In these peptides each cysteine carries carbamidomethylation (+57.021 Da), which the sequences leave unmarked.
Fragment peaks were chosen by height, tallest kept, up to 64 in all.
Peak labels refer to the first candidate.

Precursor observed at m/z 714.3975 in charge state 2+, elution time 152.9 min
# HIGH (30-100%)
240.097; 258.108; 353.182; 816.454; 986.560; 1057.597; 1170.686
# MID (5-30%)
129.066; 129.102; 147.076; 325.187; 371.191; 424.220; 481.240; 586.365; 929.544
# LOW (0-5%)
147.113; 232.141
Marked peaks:
| m/z | ion |
|---|---|
| 129.066 | internal-AG |
| 232.141 | y2 |
| 240.097 | b2-18 |
| 258.108 | b2 |
| 353.182 | b3-18 |
| 371.191 | b3 |
| 424.220 | b4-18 |
| 481.240 | b5-18 |
| 586.365 | y5 |
| 816.454 | y7 |
| 929.544 | y8 |
| 986.560 | y9 |
| 1057.597 | y10 |
| 1170.686 | y11 |
Leading candidate: EQIAGITEIQLGR
Estimated probability: 0.99
Monoisotopic mass: 1426.7780 Da
Intensity explained: 91%
Cleavages seen: 7 of 12
Taxon: Pseudomonas putida
Neutral mass: 1426.780 Da
Residues the ladder does not order: E1-Q2, T7-E8, I9-L11, G12-R13

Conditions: Sample from Pseudomonas putida KT2440. Experimental condition: strain: PaW85 (KT2440 isogenic); material: whole cells; genotype: wild type; medium: M9 glucose + casamino acids; time: mid-log phase. Digestion of the proteins employed trypsin. The instrument in this experiment was LTQ Orbitrap XL.